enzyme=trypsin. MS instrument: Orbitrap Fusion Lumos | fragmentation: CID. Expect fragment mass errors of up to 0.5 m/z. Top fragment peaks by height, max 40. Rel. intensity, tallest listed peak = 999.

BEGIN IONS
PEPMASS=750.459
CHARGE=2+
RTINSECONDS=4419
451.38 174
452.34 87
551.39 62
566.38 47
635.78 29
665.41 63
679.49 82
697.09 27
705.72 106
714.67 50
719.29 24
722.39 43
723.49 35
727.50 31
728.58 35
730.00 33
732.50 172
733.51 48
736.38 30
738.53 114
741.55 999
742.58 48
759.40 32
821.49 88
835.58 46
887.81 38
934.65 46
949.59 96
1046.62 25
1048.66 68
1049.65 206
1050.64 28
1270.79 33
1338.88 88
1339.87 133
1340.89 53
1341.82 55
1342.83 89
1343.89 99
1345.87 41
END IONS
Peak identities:
451.38 y1
566.38 y2
679.49 y3
835.58 y5
949.59 y6
1048.66 y7
452.34 b1
551.39 b2
665.41 b3
722.39 b4
821.49 b5
934.65 b6
1049.65 b7
741.55 prec-H2O(2+)
1050.64 b7 isotope
Proposed sequence: (tmtpro)-FVNGVLDK(tmtpro)
Certainty: near certain, 99%
PTMs: a TMTpro tag on the N-terminus and a TMTpro tag on K8
Cleavages seen: 7 of 7
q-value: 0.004